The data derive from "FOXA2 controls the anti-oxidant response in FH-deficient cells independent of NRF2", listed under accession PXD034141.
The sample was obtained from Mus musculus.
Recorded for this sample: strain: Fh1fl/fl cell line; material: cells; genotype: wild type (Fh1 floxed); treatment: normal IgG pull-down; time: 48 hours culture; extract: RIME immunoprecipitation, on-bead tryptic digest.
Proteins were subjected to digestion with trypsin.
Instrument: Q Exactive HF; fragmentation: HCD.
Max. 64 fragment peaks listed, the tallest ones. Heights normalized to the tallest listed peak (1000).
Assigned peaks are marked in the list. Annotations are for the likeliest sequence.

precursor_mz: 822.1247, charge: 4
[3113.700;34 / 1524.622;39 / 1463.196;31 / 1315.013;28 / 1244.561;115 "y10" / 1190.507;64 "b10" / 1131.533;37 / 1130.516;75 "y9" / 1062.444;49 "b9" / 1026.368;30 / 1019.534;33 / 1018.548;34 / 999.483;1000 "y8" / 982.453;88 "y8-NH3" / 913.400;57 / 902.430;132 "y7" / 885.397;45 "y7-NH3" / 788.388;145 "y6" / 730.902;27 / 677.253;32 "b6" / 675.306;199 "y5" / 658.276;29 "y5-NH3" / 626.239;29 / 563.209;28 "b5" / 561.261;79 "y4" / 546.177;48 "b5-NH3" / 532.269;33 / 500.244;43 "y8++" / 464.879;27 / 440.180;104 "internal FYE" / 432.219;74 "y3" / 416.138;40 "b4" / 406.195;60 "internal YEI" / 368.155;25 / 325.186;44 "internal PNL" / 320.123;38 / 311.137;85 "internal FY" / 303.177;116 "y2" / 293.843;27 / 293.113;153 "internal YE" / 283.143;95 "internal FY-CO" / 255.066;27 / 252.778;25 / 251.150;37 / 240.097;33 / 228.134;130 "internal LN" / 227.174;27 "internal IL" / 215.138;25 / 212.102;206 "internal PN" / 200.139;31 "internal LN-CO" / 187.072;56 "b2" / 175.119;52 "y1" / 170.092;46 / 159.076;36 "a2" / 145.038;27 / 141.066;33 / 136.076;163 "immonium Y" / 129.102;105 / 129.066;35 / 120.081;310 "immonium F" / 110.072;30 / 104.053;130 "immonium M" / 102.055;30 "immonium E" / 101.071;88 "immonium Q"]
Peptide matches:
#1 ADN[Deamidated]NFNKEQQNAFYEILNMPNLNEEQR at M+1	30%
#2 ADN[Deamidated]NFNKEQQN[Deamidated]AFYEILNMPNLNEEQR	30%
#3 ADNN[Deamidated]FNKEQQN[Deamidated]AFYEILNMPNLNEEQR	25%
#4 another sequence or form	15%
Protein match: Immunoglobulin G-binding protein A (spa, P38507)
Position in protein: 154-180
Observed mass: 3284.470 Da (M+1 peak)